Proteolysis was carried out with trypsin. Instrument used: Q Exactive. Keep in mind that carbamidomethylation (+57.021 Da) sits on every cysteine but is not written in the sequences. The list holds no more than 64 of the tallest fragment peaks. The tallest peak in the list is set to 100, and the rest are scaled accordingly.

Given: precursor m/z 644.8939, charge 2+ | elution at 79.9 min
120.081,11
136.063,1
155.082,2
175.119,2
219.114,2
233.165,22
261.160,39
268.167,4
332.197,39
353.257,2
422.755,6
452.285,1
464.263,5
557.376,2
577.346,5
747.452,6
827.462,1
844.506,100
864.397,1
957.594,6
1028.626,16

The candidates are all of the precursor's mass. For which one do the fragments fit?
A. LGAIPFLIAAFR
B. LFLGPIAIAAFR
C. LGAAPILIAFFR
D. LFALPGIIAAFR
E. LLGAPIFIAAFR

Candidate D. In terms of matched b and y ions, the counts are 4 for A, 5 for B, 1 for C, 10 for D and 4 for E.

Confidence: 99%
Marked peaks:
m/z 844.506: y8
m/z 332.197: b3
m/z 261.160: b2
m/z 233.165: a2
m/z 1028.626: y10
m/z 120.081: imm F
m/z 747.452: y7
m/z 422.755: y8^2
m/z 957.594: y9
m/z 577.346: y5
m/z 464.263: y4
m/z 268.167: LPG internal
m/z 155.082: PG internal
m/z 175.119: y1
m/z 219.114: FA internal
m/z 452.285: PGIIA internal